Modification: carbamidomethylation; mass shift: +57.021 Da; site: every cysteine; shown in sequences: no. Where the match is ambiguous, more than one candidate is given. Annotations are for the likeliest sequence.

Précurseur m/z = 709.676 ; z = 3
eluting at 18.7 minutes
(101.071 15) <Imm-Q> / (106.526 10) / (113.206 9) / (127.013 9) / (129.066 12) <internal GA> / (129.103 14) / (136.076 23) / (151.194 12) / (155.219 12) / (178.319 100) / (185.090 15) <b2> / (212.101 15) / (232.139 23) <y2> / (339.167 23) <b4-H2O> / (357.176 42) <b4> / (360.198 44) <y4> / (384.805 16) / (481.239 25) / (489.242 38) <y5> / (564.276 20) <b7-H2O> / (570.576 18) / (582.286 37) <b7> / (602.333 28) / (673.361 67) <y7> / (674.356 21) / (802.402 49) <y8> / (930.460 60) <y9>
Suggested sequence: PSATPGAPAASAAM(+15.99)QEALEGAGR (prob. 90%)
Elemental formula: C87H143N27O33S | Calculated monoisotopic mass: 2126.0062 Da | Explained intensity: 59% | Backbone bonds with an ion: 9 of 22 | From protein: Nuclear pore complex protein Nup155 (nup155.L, Q7ZWL0) | Stretches of unproven order: P1-S2, A3-T4, P5-A7, P8-M14, A17-L18, G20-A21, G22-R23

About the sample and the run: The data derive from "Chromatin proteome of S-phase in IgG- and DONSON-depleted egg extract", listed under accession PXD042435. The sample was prepared from Xenopus laevis. Sample conditions: material: egg extract replicating chromatin; fraction: band 05. Protease: trypsin. Instrument: Orbitrap Fusion Lumos.